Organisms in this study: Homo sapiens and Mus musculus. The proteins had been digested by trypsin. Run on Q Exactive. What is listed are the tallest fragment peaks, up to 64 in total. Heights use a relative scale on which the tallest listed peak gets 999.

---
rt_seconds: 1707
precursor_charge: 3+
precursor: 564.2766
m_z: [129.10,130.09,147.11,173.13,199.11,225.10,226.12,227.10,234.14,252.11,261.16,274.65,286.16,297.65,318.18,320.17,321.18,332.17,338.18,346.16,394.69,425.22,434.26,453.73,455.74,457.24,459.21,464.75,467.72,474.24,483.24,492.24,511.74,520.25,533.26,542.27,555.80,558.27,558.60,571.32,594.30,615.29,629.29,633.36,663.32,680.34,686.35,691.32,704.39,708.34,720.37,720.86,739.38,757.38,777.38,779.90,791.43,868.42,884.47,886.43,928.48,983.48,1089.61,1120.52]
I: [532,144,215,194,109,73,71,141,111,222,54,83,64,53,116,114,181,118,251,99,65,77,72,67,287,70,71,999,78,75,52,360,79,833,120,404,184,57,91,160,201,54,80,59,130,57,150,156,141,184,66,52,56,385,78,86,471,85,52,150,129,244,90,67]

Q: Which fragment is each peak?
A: 147.11 = y1 | 234.14 = y2 | 321.18 = y3 | 434.26 = y4 | 571.32 = y5 | 286.16 = y5 2+ | 686.35 = y6 | 757.38 = y7 | 886.43 = y8 | 983.48 = y9 | 492.24 = y9 2+ | 777.38 = y14 2+ | 252.11 = b2 | 594.30 = b5 | 297.65 = b5 2+ | 708.34 = b6 | 467.72 = b8 2+ | 629.29 = b11 2+ | 129.10 = y1-H2O | 130.09 = y1-NH3 | 739.38 = y7-H2O | 868.42 = y8-H2O | 483.24 = y9-H2O 2+ | 691.32 = b6-NH3 | 346.16 = b6-NH3 2+ | 394.69 = b7-NH3 2+ | 459.21 = b8-NH3 2+ | 558.27 = precursor-H2O 3+ | 558.60 = precursor-NH3 3+ | 457.24 = internal NKVD

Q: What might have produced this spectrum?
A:
  HNKVDNPEADHLSSK (confident, 99%)
Likely also present: SLHSATTIGNK, charge 2, m/z 564.80; its peaks: 261.16 = y2 | 318.18 = y3 | 338.18 = b3 | 425.22 = b4 | 633.36 = y6 | 791.43 = y8 | 928.48 = y9